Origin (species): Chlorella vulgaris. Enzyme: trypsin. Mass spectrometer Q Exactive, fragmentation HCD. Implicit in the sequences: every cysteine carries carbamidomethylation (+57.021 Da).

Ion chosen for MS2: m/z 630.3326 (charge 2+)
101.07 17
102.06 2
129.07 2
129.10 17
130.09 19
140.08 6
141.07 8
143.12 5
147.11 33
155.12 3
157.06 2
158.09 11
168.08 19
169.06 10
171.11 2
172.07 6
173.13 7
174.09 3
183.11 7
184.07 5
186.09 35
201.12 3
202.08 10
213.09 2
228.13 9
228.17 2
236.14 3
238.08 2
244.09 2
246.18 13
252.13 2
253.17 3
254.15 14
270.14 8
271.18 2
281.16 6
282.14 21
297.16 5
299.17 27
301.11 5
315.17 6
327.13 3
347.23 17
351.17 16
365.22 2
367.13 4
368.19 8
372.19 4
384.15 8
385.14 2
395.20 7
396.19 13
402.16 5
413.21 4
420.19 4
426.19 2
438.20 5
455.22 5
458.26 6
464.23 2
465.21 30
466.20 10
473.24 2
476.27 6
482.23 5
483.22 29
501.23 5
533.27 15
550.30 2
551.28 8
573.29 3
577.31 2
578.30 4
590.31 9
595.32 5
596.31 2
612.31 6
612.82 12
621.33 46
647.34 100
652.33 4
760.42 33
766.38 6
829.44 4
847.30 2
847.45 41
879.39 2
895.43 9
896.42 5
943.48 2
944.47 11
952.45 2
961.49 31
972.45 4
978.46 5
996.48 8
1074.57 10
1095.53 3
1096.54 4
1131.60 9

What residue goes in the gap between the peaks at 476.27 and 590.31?
The gap equals 114.04 and corresponds to asparagine (N), which has a residue mass of 114.04.

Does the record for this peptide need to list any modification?
None to report.

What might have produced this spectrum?
QGLNSIGNETVK
Assignment confidence: 99%

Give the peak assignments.
m/z 147.11: y1
m/z 246.18: y2
m/z 347.23: y3
m/z 476.27: y4
m/z 590.31: y5
m/z 647.34: y6
m/z 760.42: y7
m/z 847.45: y8
m/z 961.49: y9
m/z 1074.57: y10
m/z 1131.60: y11
m/z 186.09: b2
m/z 299.17: b3
m/z 413.21: b4
m/z 129.10: y1-18
m/z 130.09: y1-17
m/z 228.17: y2-18
m/z 458.26: y4-18
m/z 573.29: y5-17
m/z 315.17: y6-18^2+
m/z 829.44: y8-18
m/z 943.48: y9-18
m/z 944.47: y9-17
m/z 168.08: b2-18
m/z 169.06: b2-17
m/z 281.16: b3-18
m/z 282.14: b3-17
m/z 395.20: b4-18
m/z 396.19: b4-17
m/z 482.23: b5-18
m/z 483.22: b5-17
m/z 595.32: b6-18
m/z 766.38: b8-18
m/z 895.43: b9-18
m/z 996.48: b10-18
m/z 101.07: a1
m/z 158.09: a2
m/z 271.18: a3
m/z 621.33: precursor-18^2+
m/z 143.12: internal GL-28
m/z 171.11: internal GL
m/z 172.07: internal GN
m/z 173.13: internal SI-28
m/z 174.09: internal NS-28
m/z 183.11: internal SI-18
m/z 184.07: internal NS-18
m/z 201.12: internal SI
m/z 202.08: internal NS
m/z 228.13: internal LN
m/z 244.09: internal NE
m/z 301.11: internal GNE
m/z 372.19: internal GLNS
m/z 402.16: internal GNET
m/z 102.06: Imm-E